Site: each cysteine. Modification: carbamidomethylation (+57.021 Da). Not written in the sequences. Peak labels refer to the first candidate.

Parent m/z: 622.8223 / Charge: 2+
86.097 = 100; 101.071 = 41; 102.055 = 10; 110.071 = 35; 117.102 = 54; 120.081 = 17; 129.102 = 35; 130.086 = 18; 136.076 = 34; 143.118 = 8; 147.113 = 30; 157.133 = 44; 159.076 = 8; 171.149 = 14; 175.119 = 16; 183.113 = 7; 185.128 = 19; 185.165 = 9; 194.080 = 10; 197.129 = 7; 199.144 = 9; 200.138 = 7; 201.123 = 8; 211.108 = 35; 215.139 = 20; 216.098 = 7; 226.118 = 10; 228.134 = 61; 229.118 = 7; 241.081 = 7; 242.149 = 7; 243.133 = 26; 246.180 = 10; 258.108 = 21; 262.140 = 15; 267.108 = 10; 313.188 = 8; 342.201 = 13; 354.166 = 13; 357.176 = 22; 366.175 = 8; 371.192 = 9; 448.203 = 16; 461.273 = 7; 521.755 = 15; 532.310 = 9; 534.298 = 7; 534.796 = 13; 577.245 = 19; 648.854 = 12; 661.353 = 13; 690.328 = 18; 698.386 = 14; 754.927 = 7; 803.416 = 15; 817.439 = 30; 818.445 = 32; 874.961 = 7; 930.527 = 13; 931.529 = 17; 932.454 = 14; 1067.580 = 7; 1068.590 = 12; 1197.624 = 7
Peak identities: y1 +K (147.113) | y2 +D (262.140) | y4 +AD (448.203) | y5 +E (577.245) | y6 +L (690.328) | y7 +L (803.416) | y8 +E (932.454) | b2 +AL (185.128) | b3 +Q (313.188) | y1-H2O (129.102) | y1-NH3 (130.086) | y9-H2O++ (521.755) | a2 (157.133) | internal LQE (371.192) | immonium L/I (86.097) | immonium Q (101.071) | immonium E (102.055)
Interpretation: ALQELLEADDK
Posterior probability: 99%
Alternative assignments: none close
Elemental formula: C53H89N13O21
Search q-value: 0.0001
Order taken from the database: A1-L2, A8-D9
Apparently also in the isolation window: VQEIVVEHLGVEASQVK (3+, m/z 622.01): b2 (228.134) | y2 (246.180) | b3 (357.176) | y4 (461.273) | y5 (532.310) | y6 (661.353) | y8 (817.439) | y9 (930.527) | y10 (1067.580)

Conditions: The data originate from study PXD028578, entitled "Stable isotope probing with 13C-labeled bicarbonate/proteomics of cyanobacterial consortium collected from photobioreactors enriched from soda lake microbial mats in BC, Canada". The sample: organism: cyanobacterial consortium (Candidatus Phormidium alkaliphilum with heterotrophic bacteria); material: cell pellet; treatment: 13C-bicarbonate (2% 13C); setting: stirred photobioreactor, 16:8 h light:dark. Digested with trypsin. Data were collected with HCD fragmentation on Q Exactive.